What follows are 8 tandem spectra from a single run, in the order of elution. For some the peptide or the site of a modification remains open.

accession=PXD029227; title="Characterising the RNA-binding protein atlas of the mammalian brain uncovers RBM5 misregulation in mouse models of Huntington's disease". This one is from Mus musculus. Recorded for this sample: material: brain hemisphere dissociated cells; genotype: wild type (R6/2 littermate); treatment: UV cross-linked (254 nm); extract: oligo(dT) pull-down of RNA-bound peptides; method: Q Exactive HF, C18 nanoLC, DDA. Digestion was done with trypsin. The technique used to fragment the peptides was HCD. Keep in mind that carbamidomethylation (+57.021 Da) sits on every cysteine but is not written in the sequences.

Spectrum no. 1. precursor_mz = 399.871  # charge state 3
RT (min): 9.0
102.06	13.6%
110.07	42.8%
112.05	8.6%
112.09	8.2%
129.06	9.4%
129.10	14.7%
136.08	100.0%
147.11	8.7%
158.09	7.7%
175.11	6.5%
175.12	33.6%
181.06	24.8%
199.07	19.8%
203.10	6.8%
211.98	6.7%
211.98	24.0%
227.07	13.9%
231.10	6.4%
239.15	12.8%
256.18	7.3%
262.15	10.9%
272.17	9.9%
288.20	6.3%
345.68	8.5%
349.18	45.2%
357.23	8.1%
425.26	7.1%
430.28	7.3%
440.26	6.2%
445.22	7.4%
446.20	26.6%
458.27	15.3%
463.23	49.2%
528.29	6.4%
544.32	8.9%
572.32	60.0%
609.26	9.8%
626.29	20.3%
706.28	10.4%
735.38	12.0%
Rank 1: AR(+28.03)TTNYNSSR, 90%
Labelled peaks:
102.06	13.6% = unassigned
110.07	42.8% = unassigned
112.05	8.6% = unassigned
112.09	8.2% = Imm-R-NH3
129.06	9.4% = unassigned
129.10	14.7% = unassigned
136.08	100.0% = Imm-Y
147.11	8.7% = unassigned
158.09	7.7% = y1-NH3
175.11	6.5% = int(TT-CO)
175.12	33.6% = y1
181.06	24.8% = unassigned
199.07	19.8% = unassigned
203.10	6.8% = int(TT)
211.98	6.7% = unassigned
211.98	24.0% = unassigned
227.07	13.9% = unassigned
231.10	6.4% = unassigned
239.15	12.8% = b2-NH3
256.18	7.3% = b2
262.15	10.9% = y2
272.17	9.9% = unassigned
288.20	6.3% = unassigned
345.68	8.5% = unassigned
349.18	45.2% = y3
357.23	8.1% = b3
425.26	7.1% = unassigned
430.28	7.3% = a4
440.26	6.2% = b4-H2O
445.22	7.4% = y4-H2O
446.20	26.6% = y4-NH3
458.27	15.3% = b4
463.23	49.2% = y4
528.29	6.4% = unassigned
544.32	8.9% = a5
572.32	60.0% = b5
609.26	9.8% = y5-NH3
626.29	20.3% = y5
706.28	10.4% = unassigned
735.38	12.0% = b6

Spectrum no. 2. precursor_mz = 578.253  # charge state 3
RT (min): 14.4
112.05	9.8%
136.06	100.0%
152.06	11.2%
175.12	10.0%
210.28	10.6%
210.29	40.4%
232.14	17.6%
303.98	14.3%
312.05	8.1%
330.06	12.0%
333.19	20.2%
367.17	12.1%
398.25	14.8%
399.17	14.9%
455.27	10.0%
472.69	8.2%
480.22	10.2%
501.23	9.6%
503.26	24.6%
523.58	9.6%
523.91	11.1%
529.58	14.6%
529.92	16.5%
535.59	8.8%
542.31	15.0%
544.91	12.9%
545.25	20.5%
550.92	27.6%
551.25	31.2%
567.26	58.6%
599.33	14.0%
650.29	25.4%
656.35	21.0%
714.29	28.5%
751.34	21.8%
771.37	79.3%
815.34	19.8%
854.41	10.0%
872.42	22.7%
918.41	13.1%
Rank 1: RAGLGSGGDM(+15.99)TMSM(+31.99)TGR, 45% or RAGLGSGGDM(+15.99)TM(+31.99)SMTGR, 40%
The doubt is over which residue is modified.
Labelled peaks under the best match:
112.05	9.8% = unassigned
136.06	100.0% = unassigned
152.06	11.2% = unassigned
175.12	10.0% = y1
210.28	10.6% = unassigned
210.29	40.4% = unassigned
232.14	17.6% = y2
303.98	14.3% = unassigned
312.05	8.1% = unassigned
330.06	12.0% = unassigned
333.19	20.2% = y3
367.17	12.1% = unassigned
398.25	14.8% = b4
399.17	14.9% = y7-H2O^2+
455.27	10.0% = b5
472.69	8.2% = y8-H2O^2+
480.22	10.2% = unassigned
501.23	9.6% = b11-H2O^2+
503.26	24.6% = unassigned
523.58	9.6% = unassigned
523.91	11.1% = unassigned
529.58	14.6% = unassigned
529.92	16.5% = unassigned
535.59	8.8% = unassigned
542.31	15.0% = b6
544.91	12.9% = unassigned
545.25	20.5% = unassigned
550.92	27.6% = unassigned
551.25	31.2% = unassigned
567.26	58.6% = unassigned
599.33	14.0% = b7
650.29	25.4% = unassigned
656.35	21.0% = b8
714.29	28.5% = y6
751.34	21.8% = unassigned
771.37	79.3% = b9
815.34	19.8% = y7
854.41	10.0% = b10-CH4SO
872.42	22.7% = unassigned
918.41	13.1% = b10

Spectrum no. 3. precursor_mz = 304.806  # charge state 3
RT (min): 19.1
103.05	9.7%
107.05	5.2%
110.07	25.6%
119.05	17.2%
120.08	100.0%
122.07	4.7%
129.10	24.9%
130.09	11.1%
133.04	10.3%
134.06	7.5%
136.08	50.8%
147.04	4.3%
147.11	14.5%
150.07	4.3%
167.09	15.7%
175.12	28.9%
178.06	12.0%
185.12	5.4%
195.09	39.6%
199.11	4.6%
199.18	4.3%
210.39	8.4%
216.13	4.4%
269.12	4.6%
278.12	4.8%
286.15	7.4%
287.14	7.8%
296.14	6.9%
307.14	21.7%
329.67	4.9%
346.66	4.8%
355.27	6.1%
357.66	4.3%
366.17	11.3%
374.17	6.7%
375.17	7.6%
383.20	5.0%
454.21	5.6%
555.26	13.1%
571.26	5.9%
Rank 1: no reliable match

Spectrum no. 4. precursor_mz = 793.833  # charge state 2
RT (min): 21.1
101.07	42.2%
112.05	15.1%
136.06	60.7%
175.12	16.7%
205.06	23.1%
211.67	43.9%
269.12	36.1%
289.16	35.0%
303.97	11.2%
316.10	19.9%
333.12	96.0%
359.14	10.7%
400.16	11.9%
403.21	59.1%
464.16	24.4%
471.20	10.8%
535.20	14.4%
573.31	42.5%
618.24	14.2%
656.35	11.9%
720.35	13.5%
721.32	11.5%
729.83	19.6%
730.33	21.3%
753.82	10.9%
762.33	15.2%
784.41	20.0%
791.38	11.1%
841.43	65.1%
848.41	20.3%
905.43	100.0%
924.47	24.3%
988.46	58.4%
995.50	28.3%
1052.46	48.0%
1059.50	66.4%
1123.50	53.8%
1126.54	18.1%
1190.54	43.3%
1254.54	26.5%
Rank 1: MGQMAM(+31.99)GGAM(+15.99)GINNR, 45% or MGQM(+31.99)AMGGAM(+15.99)GINNR, 40% or M(+31.99)GQMAMGGAM(+15.99)GINNR, 5%
The doubt is over which residue is modified.
Labelled peaks under the best match:
101.07	42.2% = Imm-Q
112.05	15.1% = unassigned
136.06	60.7% = unassigned
175.12	16.7% = y1
205.06	23.1% = unassigned
211.67	43.9% = unassigned
269.12	36.1% = unassigned
289.16	35.0% = y2
303.97	11.2% = unassigned
316.10	19.9% = unassigned
333.12	96.0% = int(GGAM(+15.99))
359.14	10.7% = unassigned
400.16	11.9% = unassigned
403.21	59.1% = y3
464.16	24.4% = unassigned
471.20	10.8% = unassigned
535.20	14.4% = unassigned
573.31	42.5% = y5
618.24	14.2% = unassigned
656.35	11.9% = y6-CH4SO
720.35	13.5% = y6
721.32	11.5% = unassigned
729.83	19.6% = unassigned
730.33	21.3% = unassigned
753.82	10.9% = unassigned
762.33	15.2% = unassigned
784.41	20.0% = y8-CH4SO
791.38	11.1% = y7
841.43	65.1% = y9-CH4SO
848.41	20.3% = y8
905.43	100.0% = y9
924.47	24.3% = unassigned
988.46	58.4% = unassigned
995.50	28.3% = unassigned
1052.46	48.0% = unassigned
1059.50	66.4% = unassigned
1123.50	53.8% = unassigned
1126.54	18.1% = unassigned
1190.54	43.3% = unassigned
1254.54	26.5% = unassigned

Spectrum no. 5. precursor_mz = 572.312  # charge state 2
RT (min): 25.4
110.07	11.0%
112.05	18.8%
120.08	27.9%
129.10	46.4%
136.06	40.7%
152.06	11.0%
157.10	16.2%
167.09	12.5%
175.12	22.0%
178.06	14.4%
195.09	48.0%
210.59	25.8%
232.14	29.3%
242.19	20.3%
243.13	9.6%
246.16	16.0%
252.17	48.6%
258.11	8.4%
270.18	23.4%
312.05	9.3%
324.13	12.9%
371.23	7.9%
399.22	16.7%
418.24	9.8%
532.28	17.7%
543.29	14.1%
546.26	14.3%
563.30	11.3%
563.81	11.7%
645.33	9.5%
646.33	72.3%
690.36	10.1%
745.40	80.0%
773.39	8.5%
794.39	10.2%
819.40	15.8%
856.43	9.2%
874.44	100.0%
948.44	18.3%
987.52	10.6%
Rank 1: (+27.99)-KIEVNNATAR, 90%
Labelled peaks:
110.07	11.0% = unassigned
112.05	18.8% = unassigned
120.08	27.9% = unassigned
129.10	46.4% = a1
136.06	40.7% = unassigned
152.06	11.0% = unassigned
157.10	16.2% = b1
167.09	12.5% = unassigned
175.12	22.0% = y1
178.06	14.4% = unassigned
195.09	48.0% = unassigned
210.59	25.8% = unassigned
232.14	29.3% = unassigned
242.19	20.3% = a2
243.13	9.6% = int(IE)
246.16	16.0% = y2
252.17	48.6% = b2-H2O
258.11	8.4% = unassigned
270.18	23.4% = b2
312.05	9.3% = unassigned
324.13	12.9% = unassigned
371.23	7.9% = a3
399.22	16.7% = b3
418.24	9.8% = y4
532.28	17.7% = y5
543.29	14.1% = unassigned
546.26	14.3% = unassigned
563.30	11.3% = precursor-H2O^2+
563.81	11.7% = precursor-H2O^2+ M+1
645.33	9.5% = unassigned
646.33	72.3% = y6
690.36	10.1% = unassigned
745.40	80.0% = y7
773.39	8.5% = unassigned
794.39	10.2% = unassigned
819.40	15.8% = unassigned
856.43	9.2% = y8-H2O
874.44	100.0% = y8
948.44	18.3% = unassigned
987.52	10.6% = y9

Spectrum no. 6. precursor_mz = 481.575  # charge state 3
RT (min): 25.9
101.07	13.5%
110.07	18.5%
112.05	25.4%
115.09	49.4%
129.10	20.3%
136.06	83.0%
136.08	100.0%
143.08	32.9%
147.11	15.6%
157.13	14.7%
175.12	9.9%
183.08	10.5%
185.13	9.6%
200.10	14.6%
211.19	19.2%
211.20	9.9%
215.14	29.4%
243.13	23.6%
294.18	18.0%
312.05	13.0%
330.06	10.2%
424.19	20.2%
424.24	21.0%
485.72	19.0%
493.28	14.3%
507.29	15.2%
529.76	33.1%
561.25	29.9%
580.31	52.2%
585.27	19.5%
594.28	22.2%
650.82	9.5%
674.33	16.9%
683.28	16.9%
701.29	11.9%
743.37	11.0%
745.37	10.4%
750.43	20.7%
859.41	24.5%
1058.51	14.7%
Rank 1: AALEAQNALHNM(+31.99)K, 90%
Labelled peaks:
101.07	13.5% = Imm-Q
110.07	18.5% = Imm-H
112.05	25.4% = unassigned
115.09	49.4% = a2
129.10	20.3% = y1-H2O
136.06	83.0% = unassigned
136.08	100.0% = unassigned
143.08	32.9% = b2
147.11	15.6% = y1
157.13	14.7% = unassigned
175.12	9.9% = unassigned
183.08	10.5% = unassigned
185.13	9.6% = unassigned
200.10	14.6% = unassigned
211.19	19.2% = unassigned
211.20	9.9% = unassigned
215.14	29.4% = unassigned
243.13	23.6% = unassigned
294.18	18.0% = unassigned
312.05	13.0% = unassigned
330.06	10.2% = unassigned
424.19	20.2% = y3
424.24	21.0% = unassigned
485.72	19.0% = y8-NH3^2+
493.28	14.3% = unassigned
507.29	15.2% = unassigned
529.76	33.1% = y9^2+
561.25	29.9% = y4
580.31	52.2% = unassigned
585.27	19.5% = y10-H2O^2+
594.28	22.2% = y10^2+
650.82	9.5% = y11^2+
674.33	16.9% = y5
683.28	16.9% = unassigned
701.29	11.9% = unassigned
743.37	11.0% = unassigned
745.37	10.4% = y6
750.43	20.7% = unassigned
859.41	24.5% = y7
1058.51	14.7% = y9

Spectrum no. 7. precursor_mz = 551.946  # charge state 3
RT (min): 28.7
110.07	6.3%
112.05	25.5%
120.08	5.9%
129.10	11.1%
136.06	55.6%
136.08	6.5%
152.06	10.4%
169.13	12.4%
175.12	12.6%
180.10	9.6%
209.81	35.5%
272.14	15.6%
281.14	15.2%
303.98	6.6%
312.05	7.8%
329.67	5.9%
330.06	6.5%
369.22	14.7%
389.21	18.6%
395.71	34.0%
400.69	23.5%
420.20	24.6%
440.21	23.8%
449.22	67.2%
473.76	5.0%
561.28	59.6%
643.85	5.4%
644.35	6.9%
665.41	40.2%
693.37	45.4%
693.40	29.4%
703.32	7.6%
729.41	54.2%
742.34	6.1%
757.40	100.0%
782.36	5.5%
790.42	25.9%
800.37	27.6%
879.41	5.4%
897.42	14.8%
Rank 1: not identified

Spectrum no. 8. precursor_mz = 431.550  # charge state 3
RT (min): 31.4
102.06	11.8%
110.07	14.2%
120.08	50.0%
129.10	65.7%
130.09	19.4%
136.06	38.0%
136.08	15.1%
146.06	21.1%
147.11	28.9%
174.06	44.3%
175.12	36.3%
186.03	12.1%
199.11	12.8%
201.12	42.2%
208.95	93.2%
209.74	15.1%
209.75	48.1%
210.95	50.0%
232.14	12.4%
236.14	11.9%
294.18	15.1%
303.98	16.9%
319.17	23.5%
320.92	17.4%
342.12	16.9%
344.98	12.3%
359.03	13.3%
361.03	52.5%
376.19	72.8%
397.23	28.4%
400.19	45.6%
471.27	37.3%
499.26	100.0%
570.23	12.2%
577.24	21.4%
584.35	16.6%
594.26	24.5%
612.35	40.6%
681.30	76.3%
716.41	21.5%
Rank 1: NREVLSW(+31.99)GSGR, 90%
Labelled peaks:
102.06	11.8% = Imm-E
110.07	14.2% = unassigned
120.08	50.0% = unassigned
129.10	65.7% = unassigned
130.09	19.4% = unassigned
136.06	38.0% = unassigned
136.08	15.1% = unassigned
146.06	21.1% = unassigned
147.11	28.9% = unassigned
174.06	44.3% = unassigned
175.12	36.3% = y1
186.03	12.1% = unassigned
199.11	12.8% = unassigned
201.12	42.2% = unassigned
208.95	93.2% = unassigned
209.74	15.1% = unassigned
209.75	48.1% = unassigned
210.95	50.0% = unassigned
232.14	12.4% = y2
236.14	11.9% = unassigned
294.18	15.1% = unassigned
303.98	16.9% = unassigned
319.17	23.5% = y3
320.92	17.4% = unassigned
342.12	16.9% = unassigned
344.98	12.3% = unassigned
359.03	13.3% = unassigned
361.03	52.5% = unassigned
376.19	72.8% = y4
397.23	28.4% = unassigned
400.19	45.6% = b3
471.27	37.3% = a4
499.26	100.0% = b4
570.23	12.2% = unassigned
577.24	21.4% = y5-NH3
584.35	16.6% = a5
594.26	24.5% = y5
612.35	40.6% = b5
681.30	76.3% = y6
716.41	21.5% = unassigned